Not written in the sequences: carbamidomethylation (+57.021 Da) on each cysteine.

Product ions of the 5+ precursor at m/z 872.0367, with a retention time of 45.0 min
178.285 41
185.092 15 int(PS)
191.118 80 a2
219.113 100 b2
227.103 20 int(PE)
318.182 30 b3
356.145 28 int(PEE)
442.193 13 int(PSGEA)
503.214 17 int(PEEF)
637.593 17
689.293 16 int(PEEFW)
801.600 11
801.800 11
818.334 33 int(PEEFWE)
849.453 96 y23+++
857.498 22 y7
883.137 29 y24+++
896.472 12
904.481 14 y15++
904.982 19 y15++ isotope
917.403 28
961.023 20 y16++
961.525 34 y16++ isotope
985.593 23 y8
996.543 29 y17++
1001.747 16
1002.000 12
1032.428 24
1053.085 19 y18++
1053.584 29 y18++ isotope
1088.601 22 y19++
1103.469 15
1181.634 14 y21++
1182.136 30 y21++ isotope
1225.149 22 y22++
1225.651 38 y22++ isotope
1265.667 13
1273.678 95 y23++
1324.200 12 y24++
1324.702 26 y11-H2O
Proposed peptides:
  AFVPEEFWEVDASTTTPSGEALALQVTHQNDKPFRPVNK 90%
PTMs: none
Formula: C196H295N51O62
Neutral mass: 4355.147 Da

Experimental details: Source organism: Escherichia coli. Experimental condition: run type: fraction series; strain: K12; material: affinity pull-down eluate from cell lysate; genotype: SPA-tagged nusG; treatment: anti-FLAG pull-down, bait NusG; extract: sulfo-SDA crosslinked tryptic peptides, peptide size exclusion fraction; fraction: SEC fraction 05. Digestion was done with trypsin. Tandem mass spectra were obtained on Orbitrap Fusion Lumos.